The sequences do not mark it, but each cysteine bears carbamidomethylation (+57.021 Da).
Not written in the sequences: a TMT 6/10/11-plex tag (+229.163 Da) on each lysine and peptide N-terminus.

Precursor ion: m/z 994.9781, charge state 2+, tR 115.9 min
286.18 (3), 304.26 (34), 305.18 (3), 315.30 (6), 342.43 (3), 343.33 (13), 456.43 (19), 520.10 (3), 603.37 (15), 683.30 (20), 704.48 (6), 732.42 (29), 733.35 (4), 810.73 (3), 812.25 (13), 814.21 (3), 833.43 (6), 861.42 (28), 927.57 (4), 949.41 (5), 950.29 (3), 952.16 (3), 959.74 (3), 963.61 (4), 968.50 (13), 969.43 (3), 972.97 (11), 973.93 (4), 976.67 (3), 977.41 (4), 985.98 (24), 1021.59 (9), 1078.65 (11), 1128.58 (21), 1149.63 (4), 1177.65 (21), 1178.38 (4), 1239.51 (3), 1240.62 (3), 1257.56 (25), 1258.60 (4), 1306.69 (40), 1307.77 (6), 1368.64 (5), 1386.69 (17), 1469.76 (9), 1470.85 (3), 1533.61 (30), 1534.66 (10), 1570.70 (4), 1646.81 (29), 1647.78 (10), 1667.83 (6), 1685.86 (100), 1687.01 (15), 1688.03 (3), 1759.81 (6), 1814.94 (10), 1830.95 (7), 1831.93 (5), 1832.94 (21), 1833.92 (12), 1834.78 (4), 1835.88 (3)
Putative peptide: LLFEECGVEYTDER, 99%
Modified residues: only the fixed ones | Chemical formula: C84[13C]4H134N19[15N]O30S | Monoisotopic mass: 1987.9400 Da | Mass error: +0.8 ppm | Bonds covered: 13 of 13 | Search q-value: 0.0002 | Protein's organism: Paratrimastix pyriformis
Peak assignments: 286.18 (y2-H2O), 304.26 (y2), 315.30 (a1), 343.33 (b1), 456.43 (b2), 520.10 (y4), 603.37 (b3), 683.30 (y5), 704.48 (a4), 732.42 (b4), 733.35 (b4 13C), 812.25 (y6), 833.43 (a5), 861.42 (b5), 968.50 (y8), 969.43 (y8 13C), 985.98 (precursor-H2O(2+)), 1021.59 (b6), 1078.65 (b7), 1128.58 (y9), 1149.63 (a8), 1177.65 (b8), 1239.51 (y10-H2O), 1240.62 (y10-NH3), 1257.56 (y10), 1258.60 (y10 13C), 1306.69 (b9), 1307.77 (b9 13C), 1368.64 (y11-H2O), 1386.69 (y11), 1469.76 (b10), 1470.85 (b10 13C), 1533.61 (y12), 1534.66 (y12 13C), 1570.70 (b11), 1646.81 (y13), 1647.78 (y13 13C), 1667.83 (b12-H2O), 1685.86 (b12), 1687.01 (b12 13C), 1814.94 (b13)

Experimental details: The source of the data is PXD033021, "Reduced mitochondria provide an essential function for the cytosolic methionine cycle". Organism: Paratrimastix pyriformis. Sample details: material: cells; tmt channels: differential centrifugation subcellular fractions (LOPIT). Protease for the digest: trypsin. Instrument and fragmentation method: Orbitrap Fusion, CID. Fragment tolerance: 0.5 m/z.